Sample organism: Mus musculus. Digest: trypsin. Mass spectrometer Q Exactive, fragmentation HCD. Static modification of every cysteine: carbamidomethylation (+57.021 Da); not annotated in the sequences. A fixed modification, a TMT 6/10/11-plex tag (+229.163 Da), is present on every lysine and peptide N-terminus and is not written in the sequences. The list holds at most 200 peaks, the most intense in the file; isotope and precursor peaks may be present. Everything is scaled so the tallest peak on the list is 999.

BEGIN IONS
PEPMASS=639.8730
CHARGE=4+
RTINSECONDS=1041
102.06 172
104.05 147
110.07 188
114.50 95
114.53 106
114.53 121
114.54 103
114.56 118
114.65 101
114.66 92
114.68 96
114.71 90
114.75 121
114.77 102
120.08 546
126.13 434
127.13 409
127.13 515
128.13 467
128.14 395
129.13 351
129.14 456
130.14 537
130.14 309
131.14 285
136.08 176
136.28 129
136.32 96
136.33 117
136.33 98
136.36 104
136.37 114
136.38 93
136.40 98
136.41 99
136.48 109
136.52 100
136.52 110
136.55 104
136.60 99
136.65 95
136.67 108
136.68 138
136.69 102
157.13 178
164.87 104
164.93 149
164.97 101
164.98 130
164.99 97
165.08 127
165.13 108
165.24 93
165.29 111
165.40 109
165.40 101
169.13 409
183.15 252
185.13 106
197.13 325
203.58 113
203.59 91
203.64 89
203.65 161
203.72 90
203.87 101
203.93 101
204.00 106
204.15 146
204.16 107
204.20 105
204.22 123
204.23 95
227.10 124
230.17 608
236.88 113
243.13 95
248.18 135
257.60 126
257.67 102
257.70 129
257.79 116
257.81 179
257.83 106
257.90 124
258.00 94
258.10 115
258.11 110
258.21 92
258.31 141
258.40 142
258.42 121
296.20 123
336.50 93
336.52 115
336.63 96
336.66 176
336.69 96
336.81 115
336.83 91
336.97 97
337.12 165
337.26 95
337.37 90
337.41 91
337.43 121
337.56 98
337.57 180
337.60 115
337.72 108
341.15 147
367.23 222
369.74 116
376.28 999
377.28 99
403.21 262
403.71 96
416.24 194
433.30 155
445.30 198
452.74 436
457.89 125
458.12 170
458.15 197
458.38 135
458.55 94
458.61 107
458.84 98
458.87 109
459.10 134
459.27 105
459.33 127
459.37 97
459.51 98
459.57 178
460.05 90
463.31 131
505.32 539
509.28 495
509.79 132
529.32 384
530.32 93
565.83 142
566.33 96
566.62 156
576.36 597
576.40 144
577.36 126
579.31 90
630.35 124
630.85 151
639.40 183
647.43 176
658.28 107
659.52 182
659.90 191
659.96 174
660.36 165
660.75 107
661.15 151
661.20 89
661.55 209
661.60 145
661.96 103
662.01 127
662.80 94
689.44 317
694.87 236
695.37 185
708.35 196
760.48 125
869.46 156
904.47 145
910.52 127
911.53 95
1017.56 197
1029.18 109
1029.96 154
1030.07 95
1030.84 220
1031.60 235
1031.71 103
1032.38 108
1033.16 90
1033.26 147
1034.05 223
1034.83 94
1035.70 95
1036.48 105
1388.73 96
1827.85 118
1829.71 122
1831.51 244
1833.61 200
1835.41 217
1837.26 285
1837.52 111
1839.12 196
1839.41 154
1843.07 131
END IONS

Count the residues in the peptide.
The peptide has 19 residues.

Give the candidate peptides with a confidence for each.
HPDEPVLLEEPVVLALAEK, 0.99

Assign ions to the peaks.
102.06 immonium E | 110.07 immonium H | 126.13 tag reporter | 127.13 tag reporter | 127.13 tag reporter | 128.13 tag reporter | 128.14 tag reporter | 129.13 tag reporter | 129.14 tag reporter | 130.14 tag reporter | 130.14 tag reporter | 131.14 tag reporter | 230.17 cleaved tag | 296.20 internal PVV | 367.23 b1 | 376.28 y1 | 377.28 y1 isotope | 403.21 b5++ | 403.71 b5++ isotope | 452.74 b6++ | 505.32 y2 | 509.28 b7++ | 509.79 b7++ isotope | 565.83 b8++ | 566.33 b8++ isotope | 576.36 y3 | 577.36 y3 isotope | 579.31 b3 | 630.35 b9++ | 630.85 b9++ isotope | 689.44 y4 | 694.87 b10++ | 695.37 b10++ isotope | 708.35 b4 | 760.48 y5 | 904.47 b6 | 1017.56 b7 | 1388.73 b10

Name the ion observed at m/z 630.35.
The annotation at m/z 630.35 is b9++, which stands for the first 9 residues (HPDEPVLLE), charge 2+.

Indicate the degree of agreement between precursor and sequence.
The error is +0.5 ppm, given a calculated m/z of 639.8727.

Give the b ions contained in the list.
b1, b3, b4, b5, b6, b7, b8, b9 and b10.

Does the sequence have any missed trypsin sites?
Zero missed sites.